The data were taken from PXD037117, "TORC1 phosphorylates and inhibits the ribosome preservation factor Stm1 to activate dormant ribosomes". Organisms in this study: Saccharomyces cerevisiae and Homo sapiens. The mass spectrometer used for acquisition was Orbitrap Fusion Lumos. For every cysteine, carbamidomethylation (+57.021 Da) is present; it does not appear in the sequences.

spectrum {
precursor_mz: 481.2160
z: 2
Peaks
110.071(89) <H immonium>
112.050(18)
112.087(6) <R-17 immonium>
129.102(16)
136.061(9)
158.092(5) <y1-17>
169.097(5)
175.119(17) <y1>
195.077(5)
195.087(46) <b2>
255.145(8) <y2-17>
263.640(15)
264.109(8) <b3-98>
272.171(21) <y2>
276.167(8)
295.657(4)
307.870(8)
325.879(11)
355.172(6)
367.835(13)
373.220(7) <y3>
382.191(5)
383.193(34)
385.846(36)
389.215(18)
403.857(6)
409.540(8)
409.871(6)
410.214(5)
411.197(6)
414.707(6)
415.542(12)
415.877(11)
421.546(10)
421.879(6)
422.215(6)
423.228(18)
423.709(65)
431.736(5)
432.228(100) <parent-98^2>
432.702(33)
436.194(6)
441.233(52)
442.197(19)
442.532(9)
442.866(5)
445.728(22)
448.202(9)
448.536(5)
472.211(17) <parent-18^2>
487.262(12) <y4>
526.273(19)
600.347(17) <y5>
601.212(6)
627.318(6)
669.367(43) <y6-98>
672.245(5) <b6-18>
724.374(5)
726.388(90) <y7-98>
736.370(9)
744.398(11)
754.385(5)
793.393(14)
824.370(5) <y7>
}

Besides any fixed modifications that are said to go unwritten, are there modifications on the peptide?
Yes, record phosphorylation on S3.

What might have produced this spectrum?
{"HGS(+79.97)INTPR": "99%"}

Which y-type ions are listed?
y1, y2, y3, y4, y5 and y7.

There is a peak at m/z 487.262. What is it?
The annotation at m/z 487.262 is y4, which stands for the last 4 residues (NTPR), charge 1+.